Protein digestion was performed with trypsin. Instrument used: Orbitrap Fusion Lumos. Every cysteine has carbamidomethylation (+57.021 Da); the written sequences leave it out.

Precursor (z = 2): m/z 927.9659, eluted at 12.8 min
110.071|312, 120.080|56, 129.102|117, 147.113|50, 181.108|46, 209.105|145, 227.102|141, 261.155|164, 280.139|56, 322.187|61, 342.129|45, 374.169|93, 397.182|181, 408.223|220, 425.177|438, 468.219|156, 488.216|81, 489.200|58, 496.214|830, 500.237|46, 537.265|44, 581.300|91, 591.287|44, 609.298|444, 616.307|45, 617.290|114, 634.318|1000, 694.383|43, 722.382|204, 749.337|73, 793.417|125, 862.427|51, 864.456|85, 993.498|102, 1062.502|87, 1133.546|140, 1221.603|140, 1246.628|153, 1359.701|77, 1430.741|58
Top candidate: DTAHAIIAAELDPEFNK (prob. 99%)
Molecular formula: C82H127N21O28
Theoretical neutral mass: 1853.9159 Da
Error: +0.7 ppm
Intensity explained: 99%
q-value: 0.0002
Measured neutral mass: 1853.917 Da
Stretches of unproven order: D1-H4
Annotation: 147.113 y1 | 261.155 y2 | 408.223 y3 | 537.265 y4 | 634.318 y5 | 749.337 y6 | 862.427 y7 | 1062.502 y9 | 1133.546 y10 | 1246.628 y11 | 1359.701 y12 | 1430.741 y13 | 425.177 b4 | 496.214 b5 | 609.298 b6 | 722.382 b7 | 793.417 b8 | 864.456 b9 | 993.498 b10 | 1221.603 b12 | 129.102 y1-H2O | 616.307 y5-H2O | 617.290 y5-NH3 | 591.287 b6-H2O | 397.182 a4 | 468.219 a5 | 581.300 a6 | 694.383 a7 | 181.108 int(AH-CO) | 209.105 int(AH) | 227.102 int(PE) | 280.139 int(AHA) | 322.187 int(HAI) | 342.129 int(DPE) | 374.169 int(PEF) | 488.216 int(PEFN) | 489.200 int(DPEF) | 110.071 Imm-H | 120.080 Imm-F